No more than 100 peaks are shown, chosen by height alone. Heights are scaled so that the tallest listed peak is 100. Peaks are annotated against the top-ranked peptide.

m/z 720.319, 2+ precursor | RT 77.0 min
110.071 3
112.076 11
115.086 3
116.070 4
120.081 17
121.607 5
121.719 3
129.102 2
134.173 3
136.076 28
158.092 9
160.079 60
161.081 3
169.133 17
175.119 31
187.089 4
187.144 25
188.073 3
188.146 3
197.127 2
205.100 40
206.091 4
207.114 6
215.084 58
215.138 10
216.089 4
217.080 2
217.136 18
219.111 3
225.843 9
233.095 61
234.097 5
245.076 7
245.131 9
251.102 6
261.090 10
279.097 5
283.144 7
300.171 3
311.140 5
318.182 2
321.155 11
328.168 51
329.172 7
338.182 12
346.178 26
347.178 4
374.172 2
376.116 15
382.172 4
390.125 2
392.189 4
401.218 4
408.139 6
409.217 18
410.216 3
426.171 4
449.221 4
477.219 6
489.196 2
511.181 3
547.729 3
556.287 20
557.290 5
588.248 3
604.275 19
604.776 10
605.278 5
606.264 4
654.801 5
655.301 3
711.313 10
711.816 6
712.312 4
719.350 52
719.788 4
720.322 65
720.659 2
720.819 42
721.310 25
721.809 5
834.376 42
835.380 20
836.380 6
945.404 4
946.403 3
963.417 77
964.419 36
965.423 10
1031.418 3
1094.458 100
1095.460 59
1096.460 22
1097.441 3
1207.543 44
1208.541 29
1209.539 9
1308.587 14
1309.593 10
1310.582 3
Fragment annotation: y1 (175.119); y2 (338.182); y3 (409.217); y4 (556.287); y6 (834.376); y7 (963.417); y8 (1094.458); y8^2+ (547.729); y9 (1207.543); y9^2+ (604.275); y10 (1308.587); y10^2+ (654.801); b2 (233.095); b3 (346.178); b4 (477.219); b5 (606.264); b8 (1031.418); y1-NH3 (158.092); y2-NH3 (321.155); y3-NH3 (392.189); y7-H2O (945.404); b2-H2O (215.084); b3-H2O (328.168); b5-H2O (588.248); a2 (205.100); a3 (318.182); a4 (449.221); parent-H2O^2+ (711.313); parent^2+ (720.322); int. TI-CO (187.144); int. TI-H2O (197.127); int. TI (215.138); int. ED-CO (217.080); int. IM-CO (217.136); int. FA (219.111); int. ED (245.076); int. IM (245.131); int. DY-CO (251.102); int. ME (261.090); int. DY (279.097); int. YF-CO (283.144); int. YF (311.140); int. IME (374.172); int. MED (376.116); int. YFA (382.172); int. EDY-H2O (390.125); int. EDY (408.139); int. IMED (489.196); immonium F (120.081); immonium Y (136.076); int. TI-CO M+1 (188.146); b2-H2O M+1 (216.089); b2 M+1 (234.097); b3-H2O M+1 (329.172); b3 M+1 (347.178); y3 M+1 (410.216); y4 M+1 (557.290); y9^2+ M+1 (604.776); y9^2+ M+2 (605.278); y10^2+ M+1 (655.301); parent-H2O^2+ M+1 (711.816); parent-H2O^2+ M+2 (712.312); parent^2+ M+1 (720.819); y6 M+1 (835.380); y6 M+2 (836.380); y7-H2O M+1 (946.403); y7 M+1 (964.419); y7 M+2 (965.423); y8 M+1 (1095.460); y8 M+2 (1096.460); y9 M+1 (1208.541); y9 M+2 (1209.539); y10 M+1 (1309.593)
Likeliest peptide: MTIMEDYFAYR [99%]
Elemental formula: C65H94N14O19S2
Calculated monoisotopic mass: 1438.6261 Da
Explained intensity: 83%
Bond coverage: 9 of 10
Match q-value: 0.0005
Observed mass: 1438.623 Da
Termini: one end was not made by the enzyme

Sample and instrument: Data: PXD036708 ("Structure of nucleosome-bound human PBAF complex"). Sample: Homo sapiens. The sample: strain: Expi293F; material: purified recombinant PBAF complex bound to acetylated nucleosome; treatment: DSS cross-linking with ADP-BeF3. Enzymatic digestion was performed using trypsin. Acquisition details: instrument Q Exactive, fragmentation HCD.